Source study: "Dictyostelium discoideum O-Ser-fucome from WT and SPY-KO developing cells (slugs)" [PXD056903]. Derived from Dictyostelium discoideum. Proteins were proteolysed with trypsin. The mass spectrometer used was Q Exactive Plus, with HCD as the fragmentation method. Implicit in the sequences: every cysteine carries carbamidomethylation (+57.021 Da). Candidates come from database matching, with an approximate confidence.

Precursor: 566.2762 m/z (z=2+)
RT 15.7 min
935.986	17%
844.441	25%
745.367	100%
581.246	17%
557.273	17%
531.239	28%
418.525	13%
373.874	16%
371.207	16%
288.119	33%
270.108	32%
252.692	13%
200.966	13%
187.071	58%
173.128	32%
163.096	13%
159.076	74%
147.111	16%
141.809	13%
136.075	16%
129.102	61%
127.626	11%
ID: DATVTICHSK [0.99]
Formula: C46H78N14O17S | Monoisotopic mass: 1130.5390 Da | Error: -1.0 ppm | Matched intensity: 72% | Bond coverage: 6 of 9 | From protein: Methenyl tetrahydrofolate cyclohydrolase / NADP-dependent methylene H4F dehydrogenase (DDB_G0283121, Q54RI8) | Protein positions: 190-199 | Taxon: Dictyostelium discoideum | Measured neutral mass: 1130.538 Da | Residues the ladder does not order: D1-A2, T5-I6, H8-S9
Peak assignments:
  129.10 y1-H2O
  147.11 y1
  159.08 a2
  187.07 b2
  270.11 b3-H2O
  288.12 b3
  371.21 y3
  531.24 y4
  557.27 precursor-H2O++
  745.37 y6
  844.44 y7